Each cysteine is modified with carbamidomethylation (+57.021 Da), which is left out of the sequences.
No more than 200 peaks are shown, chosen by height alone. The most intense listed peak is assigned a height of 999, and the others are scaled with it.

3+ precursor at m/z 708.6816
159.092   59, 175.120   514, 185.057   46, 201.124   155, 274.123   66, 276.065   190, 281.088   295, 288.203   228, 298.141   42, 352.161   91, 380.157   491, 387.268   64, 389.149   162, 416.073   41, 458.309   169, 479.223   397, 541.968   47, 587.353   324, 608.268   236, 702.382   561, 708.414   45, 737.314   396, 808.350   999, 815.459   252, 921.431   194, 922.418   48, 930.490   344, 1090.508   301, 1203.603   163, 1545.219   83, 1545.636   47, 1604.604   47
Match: (+27.99)-HDVVEEAILCDIDEAVIR, probability 0.90
Modifications: formylation on the N-terminus
Intensity explained: 91%
Organism: Sordaria macrospora
Matched peaks: 175.120: y1; 288.203: y2; 387.268: y3; 458.309: y4; 587.353: y5; 702.382: y6; 815.459: y7; 930.490: y8; 1090.508: y9; 1203.603: y10; 281.088: b2; 380.157: b3; 479.223: b4; 608.268: b5; 737.314: b6; 808.350: b7; 921.431: b8; 352.161: a3; 274.123: int(LC); 276.065: int(CD); 389.149: int(LCD)

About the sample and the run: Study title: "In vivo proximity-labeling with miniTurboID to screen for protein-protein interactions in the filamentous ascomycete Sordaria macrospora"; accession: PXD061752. The sample was prepared from Sordaria macrospora. The sample: material: mycelium, biotin affinity-enriched proteins; medium: Biomalt maize medium. The proteins had been digested by trypsin. These spectra were measured on Q Exactive HF. Where isotope peaks gave a fragment's charge, it was converted to its singly charged m/z.